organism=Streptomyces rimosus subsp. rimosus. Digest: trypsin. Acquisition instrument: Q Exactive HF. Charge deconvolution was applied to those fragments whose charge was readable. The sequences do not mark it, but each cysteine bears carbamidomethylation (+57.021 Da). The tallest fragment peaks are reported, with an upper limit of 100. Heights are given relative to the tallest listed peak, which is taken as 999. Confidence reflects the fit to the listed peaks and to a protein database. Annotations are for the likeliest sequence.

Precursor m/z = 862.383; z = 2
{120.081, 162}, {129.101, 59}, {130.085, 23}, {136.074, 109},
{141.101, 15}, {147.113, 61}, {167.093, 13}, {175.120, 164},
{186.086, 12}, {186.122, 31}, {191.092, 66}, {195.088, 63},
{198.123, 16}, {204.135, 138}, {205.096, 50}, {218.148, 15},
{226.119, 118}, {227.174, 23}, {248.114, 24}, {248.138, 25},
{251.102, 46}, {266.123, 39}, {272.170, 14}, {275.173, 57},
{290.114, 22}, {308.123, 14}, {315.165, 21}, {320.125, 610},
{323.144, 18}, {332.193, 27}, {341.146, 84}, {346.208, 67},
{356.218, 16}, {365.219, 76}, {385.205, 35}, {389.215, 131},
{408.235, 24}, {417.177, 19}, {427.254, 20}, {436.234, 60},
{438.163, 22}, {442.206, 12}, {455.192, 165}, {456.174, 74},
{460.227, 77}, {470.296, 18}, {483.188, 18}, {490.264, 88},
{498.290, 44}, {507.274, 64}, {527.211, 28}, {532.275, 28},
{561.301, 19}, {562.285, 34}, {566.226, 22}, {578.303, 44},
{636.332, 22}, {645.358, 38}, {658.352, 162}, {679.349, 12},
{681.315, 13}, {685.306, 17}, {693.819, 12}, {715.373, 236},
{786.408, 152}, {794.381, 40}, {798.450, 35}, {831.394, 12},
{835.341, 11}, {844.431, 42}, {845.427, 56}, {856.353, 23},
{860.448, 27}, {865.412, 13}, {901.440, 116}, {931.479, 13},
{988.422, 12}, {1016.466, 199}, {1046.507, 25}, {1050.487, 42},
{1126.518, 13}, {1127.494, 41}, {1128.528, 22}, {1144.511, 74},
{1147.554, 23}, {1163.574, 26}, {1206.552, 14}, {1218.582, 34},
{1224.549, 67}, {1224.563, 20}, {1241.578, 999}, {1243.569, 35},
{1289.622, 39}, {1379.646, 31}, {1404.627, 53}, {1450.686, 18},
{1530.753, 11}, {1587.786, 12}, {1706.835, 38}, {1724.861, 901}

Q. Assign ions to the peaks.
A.
147.113 y1
204.135 y2
332.193 y3
389.215 y4
490.264 y5
561.301 y6
658.352 y7
715.373 y8
786.408 y9
901.440 y10
1016.466 y11
1241.578 y13
205.096 b2
320.125 b3
483.188 b4
129.101 y1-18
130.085 y1-17
186.122 y2-18
315.165 y3-17
1126.518 y12-18
1127.494 y12-17
1224.549 y13-17
693.819 y14-18^2+
455.192 a4
186.086 internal GQ
198.123 internal PQ-28
226.119 internal PQ
341.146 internal PQD
456.174 internal PQDD
527.211 internal PQDDA
120.081 F immonium
136.074 Y immonium

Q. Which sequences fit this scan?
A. FGDYPQDDAGPATGQGK (very strong)

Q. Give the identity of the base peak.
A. m/z 1241.578: y13, the last 13 residues (PQDDAGPATGQGK), charge 1+.

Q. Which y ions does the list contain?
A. y1, y2, y3, y4, y5, y6, y7, y8, y9, y10, y11 and y13.